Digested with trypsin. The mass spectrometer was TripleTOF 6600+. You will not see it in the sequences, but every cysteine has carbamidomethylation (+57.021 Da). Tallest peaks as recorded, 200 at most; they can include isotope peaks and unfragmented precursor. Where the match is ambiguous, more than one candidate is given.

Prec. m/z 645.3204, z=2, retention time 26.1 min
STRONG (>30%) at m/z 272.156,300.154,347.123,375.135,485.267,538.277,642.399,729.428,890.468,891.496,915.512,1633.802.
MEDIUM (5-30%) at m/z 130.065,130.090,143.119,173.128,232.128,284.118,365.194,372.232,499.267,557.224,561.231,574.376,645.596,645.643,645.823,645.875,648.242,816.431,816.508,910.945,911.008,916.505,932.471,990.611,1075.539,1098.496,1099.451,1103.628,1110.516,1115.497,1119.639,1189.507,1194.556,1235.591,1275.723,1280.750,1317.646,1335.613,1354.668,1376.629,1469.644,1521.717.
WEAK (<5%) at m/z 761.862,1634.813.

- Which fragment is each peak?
  642.399 → y6
729.428 → y7 +S
915.512 → y8 +W
1075.539 → y9 +C
538.277 → y9^2
375.135 → b3 +DVC
648.242 → b5 +WS
1115.497 → b10

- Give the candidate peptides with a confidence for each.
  {"DVCWSPSALVR": "high"}

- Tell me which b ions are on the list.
  b3, b5 and b10.

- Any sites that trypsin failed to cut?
  None present.

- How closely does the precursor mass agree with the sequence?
  The m/z should be 645.3190 in theory, so the error is +2.2 ppm.